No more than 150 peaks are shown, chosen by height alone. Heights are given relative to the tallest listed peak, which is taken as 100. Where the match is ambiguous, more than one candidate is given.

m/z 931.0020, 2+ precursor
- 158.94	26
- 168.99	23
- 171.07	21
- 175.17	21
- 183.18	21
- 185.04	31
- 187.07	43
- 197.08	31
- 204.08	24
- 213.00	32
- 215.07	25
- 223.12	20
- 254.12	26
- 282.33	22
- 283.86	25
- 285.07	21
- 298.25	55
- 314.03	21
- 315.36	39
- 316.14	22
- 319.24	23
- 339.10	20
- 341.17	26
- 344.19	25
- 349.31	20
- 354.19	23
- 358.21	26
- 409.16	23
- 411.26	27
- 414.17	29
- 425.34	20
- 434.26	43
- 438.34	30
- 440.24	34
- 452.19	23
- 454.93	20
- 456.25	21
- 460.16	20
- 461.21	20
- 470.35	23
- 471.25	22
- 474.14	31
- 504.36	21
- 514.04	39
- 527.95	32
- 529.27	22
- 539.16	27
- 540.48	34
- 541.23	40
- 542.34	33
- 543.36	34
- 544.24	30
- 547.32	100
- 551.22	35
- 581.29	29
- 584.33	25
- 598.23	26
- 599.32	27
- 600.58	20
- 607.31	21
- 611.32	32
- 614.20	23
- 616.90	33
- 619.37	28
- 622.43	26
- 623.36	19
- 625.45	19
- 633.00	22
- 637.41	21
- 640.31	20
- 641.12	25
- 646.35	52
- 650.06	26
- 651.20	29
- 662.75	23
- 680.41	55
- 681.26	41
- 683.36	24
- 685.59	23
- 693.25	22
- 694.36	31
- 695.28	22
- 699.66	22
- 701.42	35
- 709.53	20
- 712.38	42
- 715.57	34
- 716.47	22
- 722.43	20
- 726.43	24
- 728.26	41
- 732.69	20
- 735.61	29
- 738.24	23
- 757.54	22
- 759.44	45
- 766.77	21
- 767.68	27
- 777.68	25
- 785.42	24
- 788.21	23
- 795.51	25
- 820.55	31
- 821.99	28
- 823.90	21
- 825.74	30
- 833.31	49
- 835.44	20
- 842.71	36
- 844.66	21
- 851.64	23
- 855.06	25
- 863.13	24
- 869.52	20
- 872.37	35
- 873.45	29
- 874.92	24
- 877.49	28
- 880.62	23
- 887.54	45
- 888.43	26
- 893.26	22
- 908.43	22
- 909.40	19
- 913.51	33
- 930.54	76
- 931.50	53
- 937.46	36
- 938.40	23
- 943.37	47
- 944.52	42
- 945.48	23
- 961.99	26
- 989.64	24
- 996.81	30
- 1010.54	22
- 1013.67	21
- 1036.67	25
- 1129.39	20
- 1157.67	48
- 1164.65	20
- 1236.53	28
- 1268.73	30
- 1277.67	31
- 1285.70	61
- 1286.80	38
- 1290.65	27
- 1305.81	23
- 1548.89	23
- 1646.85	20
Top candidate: ITTLM[Oxidation]QADVILVLDDGK (prob. 0.99)
Share of listed intensity explained: 17%
Bonds covered: 9 of 16
Observed mass: 1859.989 Da
Order not fixed by the main ion series: I1-T2, T3-M5, A7-I10, G16-K17
Peak identities: 204.08 is y2, 319.24 is y3, 434.26 is y4, 547.32 is y5, 646.35 is y6, 759.44 is y7, 1157.67 is y11, 1285.70 is y12, 1646.85 is y15, 215.07 is b2, 529.27 is y5-H2O, 1268.73 is y12-NH3, 197.08 is b2-H2O, 298.25 is b3-H2O, 411.26 is b4-H2O, 187.07 is a2, 872.37 is y8 or b8-H2O, 1286.80 is y12 13C

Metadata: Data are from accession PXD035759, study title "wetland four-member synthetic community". Digestion was done with trypsin. Instrument: LTQ Orbitrap Elite, HCD. Fragment masses are of low resolution, good to about 0.5 m/z.